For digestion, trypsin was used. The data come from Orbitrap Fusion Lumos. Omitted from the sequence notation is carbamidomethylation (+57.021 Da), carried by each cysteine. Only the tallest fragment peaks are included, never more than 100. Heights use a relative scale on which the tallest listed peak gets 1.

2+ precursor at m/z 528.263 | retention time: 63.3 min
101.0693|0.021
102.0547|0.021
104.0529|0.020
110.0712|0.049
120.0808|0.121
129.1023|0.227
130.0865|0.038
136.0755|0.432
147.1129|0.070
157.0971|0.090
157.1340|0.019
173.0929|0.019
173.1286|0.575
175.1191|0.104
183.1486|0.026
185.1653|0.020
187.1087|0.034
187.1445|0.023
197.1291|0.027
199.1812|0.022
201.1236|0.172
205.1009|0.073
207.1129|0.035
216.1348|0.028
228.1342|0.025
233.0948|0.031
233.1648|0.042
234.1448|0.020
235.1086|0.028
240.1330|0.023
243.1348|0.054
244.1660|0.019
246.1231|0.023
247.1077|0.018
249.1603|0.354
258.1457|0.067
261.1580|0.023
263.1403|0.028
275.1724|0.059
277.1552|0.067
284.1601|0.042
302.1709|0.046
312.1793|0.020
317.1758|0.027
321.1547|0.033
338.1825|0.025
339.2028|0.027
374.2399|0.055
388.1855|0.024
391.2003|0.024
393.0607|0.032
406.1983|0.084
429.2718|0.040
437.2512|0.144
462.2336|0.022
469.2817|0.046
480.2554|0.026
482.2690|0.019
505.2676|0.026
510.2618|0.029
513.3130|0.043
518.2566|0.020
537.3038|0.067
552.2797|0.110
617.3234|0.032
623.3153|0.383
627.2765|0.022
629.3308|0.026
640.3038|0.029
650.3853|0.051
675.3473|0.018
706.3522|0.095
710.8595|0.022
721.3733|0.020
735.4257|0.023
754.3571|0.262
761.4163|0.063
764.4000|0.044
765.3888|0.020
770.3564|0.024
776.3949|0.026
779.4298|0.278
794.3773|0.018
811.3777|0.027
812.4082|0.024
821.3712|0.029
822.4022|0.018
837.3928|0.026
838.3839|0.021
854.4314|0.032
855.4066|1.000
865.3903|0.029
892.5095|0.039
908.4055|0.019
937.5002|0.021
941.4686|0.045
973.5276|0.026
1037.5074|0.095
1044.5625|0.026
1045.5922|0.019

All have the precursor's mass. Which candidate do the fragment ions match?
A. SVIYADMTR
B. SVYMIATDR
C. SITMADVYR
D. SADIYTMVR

Select C (SITMADVYR). Matching the b and y ions to the spectrum gives 2 for A, 5 for B, 9 for C and 1 for D.

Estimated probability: 0.99
Annotated peaks: Imm-M 104.0529, Imm-Y 136.0755, a2 173.1286, y1 175.1191, b2 201.1236, int TM-CO 205.1009, int TM 233.0948, int VY 263.1403, b3-H2O 284.1601, b3 302.1709, y2-NH3 321.1547, y2 338.1825, y3 437.2512, y4 552.2797, y5 623.3153, y6 754.3571, y7-H2O 837.3928, y7-NH3 838.3839, y7 855.4066
Apparently also in the isolation window: YIEIYVQK (2+, m/z 528.29): y1 147.1129, y2 275.1724, b2 277.1552, y3 374.2399, b3 406.1983, y4 537.3038, y5 650.3853, y6 779.4298, y7 892.5095